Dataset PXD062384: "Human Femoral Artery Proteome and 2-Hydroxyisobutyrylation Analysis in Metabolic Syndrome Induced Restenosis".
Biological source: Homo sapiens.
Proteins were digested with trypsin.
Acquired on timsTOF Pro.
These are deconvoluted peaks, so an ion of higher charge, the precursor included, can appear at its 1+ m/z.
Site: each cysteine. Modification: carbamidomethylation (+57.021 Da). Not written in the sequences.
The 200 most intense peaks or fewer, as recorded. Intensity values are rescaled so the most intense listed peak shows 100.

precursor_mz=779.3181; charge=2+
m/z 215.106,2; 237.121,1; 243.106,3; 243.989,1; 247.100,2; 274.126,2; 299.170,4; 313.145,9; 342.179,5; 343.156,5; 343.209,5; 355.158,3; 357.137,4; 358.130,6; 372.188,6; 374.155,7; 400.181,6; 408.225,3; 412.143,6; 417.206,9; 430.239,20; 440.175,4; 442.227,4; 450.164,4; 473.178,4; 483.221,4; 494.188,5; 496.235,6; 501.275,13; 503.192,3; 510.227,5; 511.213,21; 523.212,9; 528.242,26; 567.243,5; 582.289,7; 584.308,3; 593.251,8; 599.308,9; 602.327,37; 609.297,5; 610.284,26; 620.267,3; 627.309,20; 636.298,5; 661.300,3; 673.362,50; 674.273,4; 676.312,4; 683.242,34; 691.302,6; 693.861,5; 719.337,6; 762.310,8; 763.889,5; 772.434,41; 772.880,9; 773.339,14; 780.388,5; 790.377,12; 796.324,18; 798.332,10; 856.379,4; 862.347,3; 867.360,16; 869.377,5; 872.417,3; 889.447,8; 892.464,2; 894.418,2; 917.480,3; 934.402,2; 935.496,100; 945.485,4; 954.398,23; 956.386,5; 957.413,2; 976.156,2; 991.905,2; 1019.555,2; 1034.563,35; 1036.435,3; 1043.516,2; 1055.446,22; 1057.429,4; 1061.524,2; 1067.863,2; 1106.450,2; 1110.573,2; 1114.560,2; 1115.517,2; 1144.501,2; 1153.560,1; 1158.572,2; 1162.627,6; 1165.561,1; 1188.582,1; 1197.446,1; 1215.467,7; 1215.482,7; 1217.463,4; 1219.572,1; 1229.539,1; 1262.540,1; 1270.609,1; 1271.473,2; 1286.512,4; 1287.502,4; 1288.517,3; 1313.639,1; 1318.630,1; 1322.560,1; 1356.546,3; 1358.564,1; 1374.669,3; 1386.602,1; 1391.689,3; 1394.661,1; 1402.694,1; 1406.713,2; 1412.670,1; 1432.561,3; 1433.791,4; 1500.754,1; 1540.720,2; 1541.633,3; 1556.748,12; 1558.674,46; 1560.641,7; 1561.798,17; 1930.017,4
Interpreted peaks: 503.192 = b5 | 523.212 = y4 | 683.242 = y5 | 762.310 = b8 | 796.324 = y6 | 867.360 = y7 | 954.398 = y8 | 1055.446 = y9 | 1215.467 = y10 | 1286.512 = y11
Peptide: EAAACTSALCCMGR
ID confidence: 0.99
PTMs: only the fixed ones; Elemental formula: C58H100N20O22S4; Theoretical neutral mass: 1556.6204 Da; Error: +0.8 ppm; Bond coverage: 8 of 13; Precursor neutral mass: 1556.622 Da; Order not fixed by the main ion series: E1-A3, C11-R14